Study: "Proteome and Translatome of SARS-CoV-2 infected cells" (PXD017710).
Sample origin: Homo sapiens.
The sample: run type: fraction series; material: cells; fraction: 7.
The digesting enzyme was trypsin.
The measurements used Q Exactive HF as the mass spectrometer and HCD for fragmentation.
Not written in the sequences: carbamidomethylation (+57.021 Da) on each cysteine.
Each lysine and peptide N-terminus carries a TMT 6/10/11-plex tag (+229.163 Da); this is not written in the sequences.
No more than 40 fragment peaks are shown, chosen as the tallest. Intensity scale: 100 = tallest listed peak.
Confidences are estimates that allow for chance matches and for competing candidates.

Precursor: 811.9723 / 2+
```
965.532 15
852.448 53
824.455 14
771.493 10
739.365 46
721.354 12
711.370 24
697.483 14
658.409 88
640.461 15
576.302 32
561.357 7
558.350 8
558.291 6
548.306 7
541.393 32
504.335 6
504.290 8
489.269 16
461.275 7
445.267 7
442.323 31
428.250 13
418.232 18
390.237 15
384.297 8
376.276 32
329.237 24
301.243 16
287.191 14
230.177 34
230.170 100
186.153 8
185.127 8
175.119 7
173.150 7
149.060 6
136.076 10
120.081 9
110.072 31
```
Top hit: GMASYLLPGQK, near certain, 99%
Formula: C68[13C]8H125N15[15N]2O19S
Monoisotopic mass: 1621.9267 Da
Mass error: +2.0 ppm
Share of listed intensity explained: 65%
Bonds covered: 10 of 10
Organism: Homo sapiens
Neutral mass: 1621.930 Da
Annotated peaks:
376.276,y1
504.335,y2
561.357,y3
658.409,y4
771.493,y5
287.191,b1
418.232,b2
489.269,b3
576.302,b4
739.365,b5
852.448,b6
965.532,b7
558.291,b4-H2O
721.354,b5-H2O
390.237,a2
461.275,a3
548.306,a4
711.370,a5
824.455,a6
136.076,Y immonium
230.170,cleaved tag